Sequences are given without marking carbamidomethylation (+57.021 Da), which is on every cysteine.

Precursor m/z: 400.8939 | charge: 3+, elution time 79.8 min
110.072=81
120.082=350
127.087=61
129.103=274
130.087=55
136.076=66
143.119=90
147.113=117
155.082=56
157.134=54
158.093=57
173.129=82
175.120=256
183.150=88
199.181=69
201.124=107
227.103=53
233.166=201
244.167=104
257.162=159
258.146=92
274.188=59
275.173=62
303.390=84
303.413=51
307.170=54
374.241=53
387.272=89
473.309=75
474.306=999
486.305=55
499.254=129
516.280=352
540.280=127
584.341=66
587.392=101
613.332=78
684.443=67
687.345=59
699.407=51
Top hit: FIGPSPEVVQK, almost certain, 99%
Mods: none | Molecular formula: C56H89N13O16 | Intensity explained: 31% | Bonds covered: 5 of 10 | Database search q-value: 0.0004 | From protein: Pyruvate carboxylase (Pcb, Q0E9E2) | Protein positions: 140-150 | Measured neutral mass: 1199.660 Da | Order taken from the database: F1-S5, P6-E7
Annotated peaks: 120.082 immonium F | 129.103 y1-H2O | 130.087 y1-NH3 | 147.113 y1 | 233.166 a2 | 257.162 y2-H2O | 258.146 y2-NH3 | 275.173 y2 | 374.241 y3 | 473.309 y4 | 584.341 y5-H2O | 699.407 y6
Probable second peptide in the scan: VKSSNPLSIVR [z=3] - 175.120 y1 | 274.188 y2 | 387.272 y3 | 474.306 y4 | 516.280 b5 | 587.392 y5 | 613.332 b6 | 684.443 y6

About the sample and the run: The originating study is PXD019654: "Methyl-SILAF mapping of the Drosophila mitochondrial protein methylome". The biological source of the sample is Drosophila melanogaster. Cleavage enzyme: trypsin. Precursors were fragmented using HCD.